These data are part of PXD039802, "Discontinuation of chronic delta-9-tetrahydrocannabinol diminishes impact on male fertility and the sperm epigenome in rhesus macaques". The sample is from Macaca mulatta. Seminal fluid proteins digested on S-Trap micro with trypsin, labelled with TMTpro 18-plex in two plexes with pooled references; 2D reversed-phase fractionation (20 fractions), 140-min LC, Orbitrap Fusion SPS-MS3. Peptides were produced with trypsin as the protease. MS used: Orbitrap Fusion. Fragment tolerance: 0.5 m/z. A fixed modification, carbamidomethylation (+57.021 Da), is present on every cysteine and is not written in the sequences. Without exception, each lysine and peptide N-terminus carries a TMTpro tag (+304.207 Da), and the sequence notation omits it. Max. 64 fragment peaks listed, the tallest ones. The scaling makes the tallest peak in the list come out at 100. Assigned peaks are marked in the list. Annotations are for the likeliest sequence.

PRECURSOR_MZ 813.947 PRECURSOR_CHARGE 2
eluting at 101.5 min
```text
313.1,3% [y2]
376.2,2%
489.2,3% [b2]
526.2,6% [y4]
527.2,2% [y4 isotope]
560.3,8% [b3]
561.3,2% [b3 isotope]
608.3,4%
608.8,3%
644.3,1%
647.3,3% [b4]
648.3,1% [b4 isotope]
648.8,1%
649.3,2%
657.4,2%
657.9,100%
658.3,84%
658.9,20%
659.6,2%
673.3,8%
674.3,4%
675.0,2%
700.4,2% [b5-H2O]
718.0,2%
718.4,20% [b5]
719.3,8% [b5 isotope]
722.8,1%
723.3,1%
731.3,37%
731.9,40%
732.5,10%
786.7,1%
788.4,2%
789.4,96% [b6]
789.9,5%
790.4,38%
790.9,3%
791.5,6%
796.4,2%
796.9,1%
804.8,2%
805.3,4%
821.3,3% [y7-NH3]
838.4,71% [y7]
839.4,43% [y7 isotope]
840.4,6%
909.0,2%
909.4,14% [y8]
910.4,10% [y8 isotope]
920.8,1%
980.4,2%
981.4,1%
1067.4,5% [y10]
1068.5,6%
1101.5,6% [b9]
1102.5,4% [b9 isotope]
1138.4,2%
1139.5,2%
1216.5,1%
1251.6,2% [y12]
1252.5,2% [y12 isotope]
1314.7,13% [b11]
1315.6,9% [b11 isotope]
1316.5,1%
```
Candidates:
1. ALASAAPSQNVFF (0.99)
Molecular formula: C69[13C]7H116N16[15N]2O21
Backbone bonds with an ion: 8 of 12
Observed mass: 1625.879 Da
Specificity: one end was not made by the enzyme
Residues whose order the peaks leave open: P7-Q9, N10-V11